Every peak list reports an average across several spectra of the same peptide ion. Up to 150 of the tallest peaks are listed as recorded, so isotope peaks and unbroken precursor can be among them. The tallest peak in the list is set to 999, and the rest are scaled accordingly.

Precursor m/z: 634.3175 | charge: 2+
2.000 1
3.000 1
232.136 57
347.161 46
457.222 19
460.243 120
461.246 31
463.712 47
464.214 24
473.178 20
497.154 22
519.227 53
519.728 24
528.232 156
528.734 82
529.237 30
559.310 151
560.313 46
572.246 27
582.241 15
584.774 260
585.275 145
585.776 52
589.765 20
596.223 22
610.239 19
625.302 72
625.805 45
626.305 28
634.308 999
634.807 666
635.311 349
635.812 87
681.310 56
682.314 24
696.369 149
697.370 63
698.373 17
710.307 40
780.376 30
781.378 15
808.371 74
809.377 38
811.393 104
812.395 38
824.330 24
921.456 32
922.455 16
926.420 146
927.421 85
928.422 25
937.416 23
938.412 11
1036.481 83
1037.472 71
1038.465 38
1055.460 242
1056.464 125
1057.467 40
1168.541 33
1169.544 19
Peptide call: VLEDDHVIDGR
Certainty: confident
Calculated mass: 1266.6204 Da
Matched peaks:
y2	232.136
y3	347.161
b4	457.222
y4	460.243
y4 iso1	461.246
y8²⁺	463.712
y8²⁺ iso1	464.214
LEDD internal	473.178
EDDH internal	497.154
y9-H2O²⁺	519.227
y9-H2O²⁺ iso1	519.728
y9²⁺	528.232
y9²⁺ iso1	528.734
y9²⁺ iso2	529.237
y5	559.310
y5 iso1	560.313
b5	572.246
y10²⁺	584.774
y10²⁺ iso1	585.275
y10²⁺ iso2	585.776
prec-H2O²⁺	625.302
prec-H2O²⁺ iso1	625.805
prec-H2O²⁺ iso2	626.305
prec²⁺	634.308
prec²⁺ iso1	634.807
prec²⁺ iso2	635.311
prec²⁺ iso3	635.812
y6	696.369
y6 iso1	697.370
y6 iso2	698.373
a7	780.376
a7 iso1	781.378
b7	808.371
b7 iso1	809.377
y7	811.393
y7 iso1	812.395
b8	921.456
b8 iso1	922.455
y8	926.420
y8 iso1	927.421
y8 iso2	928.422
b9	1036.481
b9 iso1	1037.472
b9 iso2	1038.465
y9	1055.460
y9 iso1	1056.464
y9 iso2	1057.467
y10	1168.541
y10 iso1	1169.544

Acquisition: The sample under study is from Zea mays. Dissociation method: CID.